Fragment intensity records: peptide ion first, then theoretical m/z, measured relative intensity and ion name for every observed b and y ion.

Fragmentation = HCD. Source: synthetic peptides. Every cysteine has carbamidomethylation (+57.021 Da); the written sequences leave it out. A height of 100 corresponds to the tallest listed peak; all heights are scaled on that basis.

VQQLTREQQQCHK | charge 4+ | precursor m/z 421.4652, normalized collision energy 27
1) 664.330 / 100% "y10++"
2) 607.788 / 95% "y9++"
3) 443.223 / 34% "y10+++"
4) 147.113 / 27% "y1"
5) 228.134 / 27% "b2"
6) 444.202 / 27% "y3"
7) 557.265 / 27% "y8++"
8) 572.261 / 15% "y4"
9) 485.909 / 12% "y11+++"
10) 700.320 / 12% "y5"
11) 284.172 / 10% "y2"
12) 728.360 / 10% "y11++"
13) 405.528 / 7% "y9+++"

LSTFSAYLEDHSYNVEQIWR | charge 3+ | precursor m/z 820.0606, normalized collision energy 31
1) 1005.471 / 100% "y16++"
2) 1194.590 / 69% "y9"
3) 926.437 / 60% "y14++"
4) 961.955 / 52% "y15++"
5) 844.905 / 47% "y13++"
6) 1107.558 / 42% "y8"
7) 731.383 / 39% "y5"
8) 1079.005 / 39% "y17++"
9) 1129.529 / 38% "y18++"
10) 944.495 / 36% "y7"
11) 1173.045 / 34% "y19++"
12) 1331.649 / 34% "y10"
13) 201.123 / 33% "b2"
14) 666.328 / 29% "y10++"
15) 361.198 / 28% "y2"
16) 788.363 / 28% "y12++"
17) 602.341 / 27% "y4"
18) 1446.676 / 25% "y11"
19) 1575.719 / 24% "y12"
20) 830.452 / 21% "y6"
21) 175.119 / 18% "y1"
22) 723.842 / 14% "y11++"
23) 474.282 / 12% "y3"
24) 1688.803 / 11% "y13"
25) 302.171 / 6% "b3"
26) 536.271 / 3% "b5"

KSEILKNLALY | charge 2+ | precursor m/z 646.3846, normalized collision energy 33
1) 997.604 / 100% "b9"
2) 295.165 / 95% "y2"
3) 571.345 / 85% "b5"
4) 182.081 / 74% "y1"
5) 458.261 / 57% "b4"
6) 499.306 / 53% "b9++"
7) 555.848 / 42% "b10++"
8) 699.440 / 36% "b6"
9) 926.567 / 35% "b8"
10) 463.787 / 27% "b8++"
11) 721.424 / 26% "y6"
12) 345.177 / 22% "b3"
13) 813.483 / 22% "b7"
14) 834.508 / 19% "y7"
15) 216.134 / 18% "b2"
16) 1163.667 / 18% "y10"
17) 1110.688 / 16% "b10"
18) 1076.635 / 11% "y9"
19) 407.245 / 9% "b7++"
20) 947.592 / 9% "y8"
21) 366.202 / 4% "y3"
22) 538.821 / 3% "y9++"
23) 593.329 / 3% "y5"

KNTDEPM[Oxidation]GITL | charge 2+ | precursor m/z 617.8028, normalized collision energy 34
1) 233.150 / 100% "y2"
2) 588.262 / 37% "b5"
3) 132.102 / 31% "y1"
4) 889.372 / 29% "b8"
5) 1002.456 / 17% "b9"
6) 416.679 / 16% "b7++"
7) 459.220 / 15% "b4"
8) 832.351 / 13% "b7"
9) 343.161 / 12% "b6++"
10) 552.255 / 10% "b10++"
11) 445.190 / 9% "b8++"
12) 647.343 / 9% "y6"
13) 344.193 / 5% "b3"
14) 1103.504 / 4% "b10"
15) 685.315 / 3% "b6"

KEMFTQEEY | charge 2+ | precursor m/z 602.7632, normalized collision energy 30
1) 182.081 / 100% "y1"
2) 894.403 / 40% "b7"
3) 1023.445 / 37% "b8"
4) 765.360 / 25% "b6"
5) 536.254 / 22% "b4"
6) 637.301 / 17% "b5"
7) 389.185 / 16% "b3"
8) 258.145 / 8% "b2"
9) 311.124 / 6% "y2"
10) 447.705 / 5% "b7++"
11) 440.166 / 4% "y3"
12) 568.225 / 3% "y4"
13) 669.273 / 3% "y5"
14) 383.184 / 2% "b6++"
15) 319.154 / 1% "b5++"
16) 816.341 / 1% "y6"

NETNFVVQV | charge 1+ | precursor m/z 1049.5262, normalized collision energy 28
1) 606.252 / 100% "b5"
2) 705.320 / 55% "b6"
3) 804.389 / 30% "b7"
4) 244.093 / 24% "b2"
5) 459.183 / 23% "b4"
6) 345.140 / 14% "b3"
7) 932.447 / 12% "b8"
8) 246.145 / 11% "y2"
9) 345.213 / 6% "y3"

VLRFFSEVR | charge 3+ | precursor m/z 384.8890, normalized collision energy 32
1) 527.296 / 100% "y8++"
2) 274.187 / 76% "y2"
3) 175.119 / 45% "y1"
4) 490.262 / 38% "y4"
5) 470.754 / 29% "y7++"
6) 784.399 / 20% "y6"
7) 403.230 / 15% "y3"
8) 369.261 / 12% "b3"
9) 637.330 / 11% "y5"
10) 516.329 / 6% "b4"
11) 879.472 / 4% "b7"
12) 213.160 / 3% "b2"
13) 663.398 / 3% "b5"

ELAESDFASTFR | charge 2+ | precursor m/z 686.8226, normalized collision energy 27
1) 930.432 / 100% "y8"
2) 1130.511 / 65% "y10"
3) 243.134 / 49% "b2"
4) 581.304 / 46% "y5"
5) 510.267 / 45% "y4"
6) 1059.474 / 44% "y9"
7) 728.373 / 43% "y6"
8) 843.400 / 40% "y7"
9) 314.171 / 19% "b3"
10) 423.235 / 14% "y3"
11) 322.187 / 9% "y2"
12) 443.214 / 8% "b4"
13) 175.119 / 7% "y1"
14) 530.246 / 4% "b5"
15) 565.759 / 3% "y10++"
16) 645.273 / 3% "b6"
17) 622.301 / 2% "y11++"
18) 792.341 / 1% "b7"

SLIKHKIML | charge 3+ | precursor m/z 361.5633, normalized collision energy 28
1) 441.783 / 100% "y7++"
2) 641.380 / 91% "y5"
3) 132.102 / 87% "y1"
4) 201.123 / 57% "b2"
5) 385.241 / 49% "y6++"
6) 769.475 / 38% "y6"
7) 263.142 / 30% "y2"
8) 410.774 / 28% "b7++"
9) 498.325 / 27% "y8++"
10) 476.294 / 22% "b8++"
11) 504.321 / 21% "y4"
12) 354.232 / 20% "b6++"
13) 321.194 / 17% "y5++"
14) 707.456 / 13% "b6"
15) 820.540 / 8% "b7"
16) 314.207 / 4% "b3"

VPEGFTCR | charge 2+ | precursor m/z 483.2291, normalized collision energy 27
1) 433.695 / 100% "y7++"
2) 769.330 / 14% "y6"
3) 640.287 / 13% "y5"
4) 866.383 / 7% "y7"
5) 197.128 / 4% "b2"
6) 436.197 / 3% "y3"
7) 583.266 / 2% "y4"
8) 326.171 / 1% "b3"

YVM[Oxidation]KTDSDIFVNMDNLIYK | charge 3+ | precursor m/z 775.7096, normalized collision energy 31
1) 1010.498 / 100% "y8"
2) 956.403 / 65% "b8"
3) 1069.487 / 53% "b9"
4) 310.176 / 52% "y2"
5) 765.414 / 43% "y6"
6) 147.113 / 38% "y1"
7) 1109.566 / 37% "y9"
8) 896.455 / 32% "y7"
9) 478.705 / 27% "b8++"
10) 423.260 / 24% "y3"
11) 1216.555 / 22% "b10"
12) 263.139 / 21% "b2"
13) 535.247 / 20% "b9++"
14) 650.387 / 20% "y5"
15) 1256.634 / 15% "y10"
16) 410.174 / 14% "b3"
17) 608.781 / 13% "b10++"
18) 536.344 / 8% "y4"
19) 538.269 / 7% "b4"
20) 841.376 / 6% "b7"

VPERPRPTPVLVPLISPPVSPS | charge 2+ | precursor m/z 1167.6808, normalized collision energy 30
1) 583.309 / 100% "y6"
2) 1005.099 / 29% "y19++"
3) 1066.633 / 29% "b20++"
4) 670.341 / 14% "y7"
5) 876.530 / 14% "b16++"